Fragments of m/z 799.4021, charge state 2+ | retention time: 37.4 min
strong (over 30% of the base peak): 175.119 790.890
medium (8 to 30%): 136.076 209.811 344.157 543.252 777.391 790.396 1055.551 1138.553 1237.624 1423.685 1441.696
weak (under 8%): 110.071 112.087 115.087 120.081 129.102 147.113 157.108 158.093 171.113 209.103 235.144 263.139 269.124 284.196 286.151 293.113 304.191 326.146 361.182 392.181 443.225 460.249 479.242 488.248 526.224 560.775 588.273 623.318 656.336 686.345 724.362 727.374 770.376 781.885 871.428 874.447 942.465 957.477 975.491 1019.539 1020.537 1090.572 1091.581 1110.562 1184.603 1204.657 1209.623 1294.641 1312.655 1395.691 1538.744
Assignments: y1 175.119, y3 361.182, y4 460.249, y5 623.318, y6 724.362, y7 871.428, y8 942.465, y9 1055.551, y10 1184.603, y12 1312.655, y13 1441.696, b2 286.151, b5 543.252, b6 656.336, b7 727.374, b8 874.447, b9 975.491, b9^2+ 488.248, b10 1138.553, b11 1237.624, b12 1294.641, b13 1423.685, y1-H2O 157.108, y1-NH3 158.093, y3-NH3 344.157, y4-NH3 443.225, b2-NH3 269.124, b3-NH3 326.146, b5-NH3 526.224, b9-H2O 957.477, b9-H2O^2+ 479.242, b10-H2O^2+ 560.775, a10 1110.562, a11 1209.623, a13 1395.691, p-H2O^2+ 790.396, p-NH3^2+ 790.890, int YV-CO 235.144, int YV 263.139, immonium R-NH3 112.087, immonium F 120.081, immonium Y 136.076
Matches:
1) REGAELAFTYVGER	0.99
Mods: none
Calculated monoisotopic mass: 1596.7896 Da
Precursor error: +0.0 ppm
Intensity explained: 79%
Cleavages seen: 12 of 13
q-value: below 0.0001
Species: Cupriavidus necator
Stretches of unproven order: G3-A4

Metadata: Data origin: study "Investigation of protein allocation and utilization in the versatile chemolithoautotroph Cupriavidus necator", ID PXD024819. The sample under study is from Cupriavidus necator H16. Sample conditions: strain: H16 (DSM 428); genome: GCA_000009285.2; material: whole cells; setting: chemostat steady state; medium: minimal medium, ammonium limitation (fructose carbon source); dilution rate: 0.20 per hour. Cleavage enzyme: trypsin. Instrument used: Q Exactive HF. Fragmentation used: HCD.